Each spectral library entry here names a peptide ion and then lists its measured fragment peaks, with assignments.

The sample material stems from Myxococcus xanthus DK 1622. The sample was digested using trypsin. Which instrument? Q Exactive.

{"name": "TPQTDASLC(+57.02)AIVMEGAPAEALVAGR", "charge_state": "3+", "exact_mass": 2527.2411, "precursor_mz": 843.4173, "mz_values": [175.119,183.149,199.108,203.121,231.116,232.140,242.150,249.124,256.129,261.090,298.142,302.098,303.177,306.159,318.112,327.203,344.128,355.198,402.247,436.230,442.202,442.256,477.728,487.715,495.255,518.238,523.236,557.218,579.777,586.367,614.282,628.295,629.310,638.275,656.289,692.899,715.410,786.452,796.382,814.392,820.471,830.435,839.413,855.504,883.503,931.488,954.544,974.424,986.526,1011.559,1018.510,1027.453,1030.605,1045.461,1105.547,1129.687,1140.595,1158.546,1186.699,1204.619,1229.642,1257.609,1271.643,1370.710], "intensity_values": [0.07,0.03,0.04,0.05,0.04,0.03,0.04,0.04,0.05,0.06,0.04,0.05,0.06,0.08,0.09,0.09,0.04,0.11,0.05,0.04,0.10,0.05,0.15,0.08,0.03,0.08,0.14,0.04,0.13,0.09,0.03,0.03,0.10,0.05,0.28,0.03,0.08,0.05,0.03,0.04,0.04,0.03,0.04,0.05,0.66,0.03,0.07,0.03,0.04,0.31,0.04,0.08,1.00,0.23,0.07,0.04,0.17,0.15,0.08,0.03,0.03,0.05,0.15,0.06], "ion": ["y1","","b2","internal VM-CO","internal VM","y2","","","","internal ME","internal PAE","","y3","","internal MEG","","","","y4","","","y9 2+","","","","","","","","y6","b6","","","","","","y7","y8","b8-H2O","b8","","","","","y9","","y10","b9","","y11","","b10-H2O","","b10","","","y12","b11","","","","b12","y13","y14"]}
Est. probability: 98%

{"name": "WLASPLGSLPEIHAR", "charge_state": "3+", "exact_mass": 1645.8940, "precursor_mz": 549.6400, "mz_values": [115.087,120.081,129.102,130.065,130.086,132.081,136.075,144.082,147.113,157.097,157.134,158.093,159.078,159.092,170.060,173.128,175.119,183.149,185.092,185.128,185.164,187.087,199.108,200.142,201.123,211.144,215.140,227.103,227.154,227.354,238.119,240.135,246.155,255.149,268.165,272.176,278.152,280.165,283.144,300.171,337.187,355.198,357.175,361.700,367.196,383.214,479.261,496.302,505.273,531.289,532.277,595.336,625.347,634.322,700.378,704.380,705.375,722.394,747.400,802.408,835.473,922.514,979.532,1092.629], "intensity_values": [0.04,0.26,0.18,0.14,0.05,0.11,0.17,0.05,0.04,0.04,0.05,0.05,0.05,0.44,0.11,0.06,0.50,0.30,0.04,0.06,0.05,0.05,0.05,0.18,0.04,0.16,0.05,0.11,0.10,0.04,0.10,0.06,0.11,0.36,0.13,0.52,0.04,0.13,0.05,0.19,0.05,0.10,0.04,0.23,0.04,0.06,0.12,0.23,0.12,0.04,0.11,0.13,0.12,0.05,0.05,0.15,0.04,1.00,0.06,0.04,0.09,0.10,0.36,0.04], "ion": ["","","","","","","","","","internal SP-CO","internal LA-CO","y1-NH3","internal AS","imm. W","","internal SL-CO","y1","internal PL-CO","internal SP","internal LA","","","internal PE-CO","","internal SL","internal PL","","internal PE","","","","y4-NH3 2+","y2","","internal PLG","a2","","","","b2","","internal SPLG","","y6 2+","","y3","","y4","","","","y11 2+","y5","","","y6-H2O","y6-NH3","y6","","","y7","y8","y9","y10"]}
Est. probability: 99%

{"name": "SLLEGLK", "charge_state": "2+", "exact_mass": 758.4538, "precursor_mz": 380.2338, "mz_values": [56.051,60.045,61.012,70.066,72.082,74.061,84.082,86.097,87.056,90.056,104.053,110.072,120.081,128.107,129.102,130.086,147.113,173.129,175.119,183.149,199.181,201.123,211.144,215.139,221.129,234.145,243.135,249.123,260.197,300.155,317.218,329.178,329.678,362.137,385.244,402.235,413.241,428.249,446.262,520.288,533.307,549.303,559.346,657.351,658.348,662.382,672.425], "intensity_values": [0.06,0.11,0.03,0.27,0.04,0.01,0.05,0.50,0.07,0.04,0.08,0.06,0.06,0.02,0.09,0.06,0.14,1.00,0.03,0.13,0.03,0.16,0.04,0.03,0.03,0.03,0.05,0.01,0.03,0.13,0.15,0.01,0.03,0.02,0.05,0.05,0.02,0.03,0.10,0.02,0.02,0.05,0.34,0.01,0.01,0.02,0.01], "ion": ["","a1","","","","","imm. K-NH3","imm. L/I","","","","","","","y1-H2O","y1-NH3","y1","a2","","","","b2","","internal LE-CO","","","internal LE","","y2","internal LEG","y3","","","","","","internal LLEG","y4-H2O","y4","","","","y5","","","","y6"]}
Est. probability: 99%